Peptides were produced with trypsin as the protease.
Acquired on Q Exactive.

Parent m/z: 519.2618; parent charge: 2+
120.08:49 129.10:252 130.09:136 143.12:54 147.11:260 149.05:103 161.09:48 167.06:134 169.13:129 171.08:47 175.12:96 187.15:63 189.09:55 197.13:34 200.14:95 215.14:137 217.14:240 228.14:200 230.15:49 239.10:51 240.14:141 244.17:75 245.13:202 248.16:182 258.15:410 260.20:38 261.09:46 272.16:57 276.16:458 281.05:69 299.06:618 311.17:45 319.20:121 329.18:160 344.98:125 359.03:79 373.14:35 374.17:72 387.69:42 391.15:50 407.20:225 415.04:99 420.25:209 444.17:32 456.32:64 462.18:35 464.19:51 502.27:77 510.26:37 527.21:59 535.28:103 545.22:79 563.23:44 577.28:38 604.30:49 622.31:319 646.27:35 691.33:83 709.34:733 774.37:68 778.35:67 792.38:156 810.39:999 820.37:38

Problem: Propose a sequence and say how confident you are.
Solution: GGITSSDTATK
Assignment confidence: 99%

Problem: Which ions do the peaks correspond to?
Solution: 129.10 (y1-H2O) | 130.09 (y1-NH3) | 147.11 (y1) | 161.09 (internal-TS-CO) | 171.08 (internal-TS-H2O) | 187.15 (internal-IT-CO) | 189.09 (internal-TS) | 197.13 (internal-IT-H2O) | 200.14 (a3) | 215.14 (internal-IT) | 228.14 (b3) | 230.15 (y2-H2O) | 248.16 (y2) | 272.16 (internal-GIT) | 311.17 (b4-H2O) | 319.20 (y3) | 329.18 (b4) | 391.15 (internal-TSSD) | 420.25 (y4) | 510.26 (p-H2O²⁺) | 535.28 (y5) | 604.30 (y6-H2O) | 622.31 (y6) | 691.33 (y7-H2O) | 709.34 (y7) | 792.38 (y8-H2O) | 810.39 (y8)

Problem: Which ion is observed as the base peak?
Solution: The annotation at m/z 810.39 is y8, which stands for the last 8 residues (TSSDTATK), charge 1+.

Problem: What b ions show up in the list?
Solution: b3 and b4.

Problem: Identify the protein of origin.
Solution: T10O22.24 (Q9LM23), residues 1140 to 1150; it is shared, with other genes numbering 5.

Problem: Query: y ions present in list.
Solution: y1, y2, y3, y4, y5, y6, y7 and y8.